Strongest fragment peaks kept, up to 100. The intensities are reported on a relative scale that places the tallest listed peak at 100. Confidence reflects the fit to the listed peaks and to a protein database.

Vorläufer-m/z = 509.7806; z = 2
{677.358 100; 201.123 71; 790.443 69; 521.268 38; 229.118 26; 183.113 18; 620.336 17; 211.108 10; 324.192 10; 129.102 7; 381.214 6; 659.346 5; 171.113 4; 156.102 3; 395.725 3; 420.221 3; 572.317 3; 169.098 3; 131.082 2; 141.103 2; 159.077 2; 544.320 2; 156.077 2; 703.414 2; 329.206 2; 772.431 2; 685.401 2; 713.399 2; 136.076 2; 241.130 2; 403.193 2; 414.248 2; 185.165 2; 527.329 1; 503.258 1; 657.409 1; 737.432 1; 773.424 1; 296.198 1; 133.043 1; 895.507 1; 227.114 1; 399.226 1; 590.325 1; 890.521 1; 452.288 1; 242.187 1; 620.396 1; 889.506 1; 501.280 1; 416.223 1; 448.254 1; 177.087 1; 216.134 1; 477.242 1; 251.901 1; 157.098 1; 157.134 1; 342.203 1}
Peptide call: EVLGVTRSAS
Confidence: near certain
Competing matches: n/a
PTMs: none
Molecular formula: C42H75N13O16
Calculated monoisotopic mass: 1017.5455 Da
Backbone bonds with an ion: 7 of 9
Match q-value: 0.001
Precursor neutral mass: 1017.547 Da
Specificity: one end was not made by the enzyme
Order not fixed by the main ion series: R7-S8, A9-S10
Annotated peaks: {"GV-CO internal": 129.10, "GV internal": 157.10, "y2-H2O": 159.08, "LG internal": 171.11, "y2": 177.09, "a2": 201.12, "b2-H2O": 211.11, "b2": 229.12, "b3-H2O": 324.19, "b3": 342.20, "b4-H2O": 381.21, "y8(2+)": 395.73, "b4": 399.23, "y4-NH3": 403.19, "GVTR internal": 414.25, "TRSA internal": 416.22, "y4": 420.22, "b9-H2O(2+)": 448.25, "y5-H2O": 503.26, "y5": 521.27, "y6": 620.34, "y7-H2O": 659.35, "y7": 677.36, "b7-H2O": 737.43, "y8-H2O": 772.43, "y8": 790.44, "y9": 889.51, "b9-H2O": 895.51}

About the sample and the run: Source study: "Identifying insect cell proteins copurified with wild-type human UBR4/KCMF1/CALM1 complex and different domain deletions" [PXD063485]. The material is from Trichoplusia ni. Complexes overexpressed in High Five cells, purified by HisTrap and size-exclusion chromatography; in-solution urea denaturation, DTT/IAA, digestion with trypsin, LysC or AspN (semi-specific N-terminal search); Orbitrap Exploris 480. Experimental condition: strain: High Five cells; material: purified recombinant human UBR4/KCMF1/CALM1 complex with copurified insect proteins; extract: HisTrap affinity and size-exclusion purification. The proteins underwent Asp-N digestion. Spectra were acquired by HCD fragmentation; the instrument was Orbitrap Exploris 480.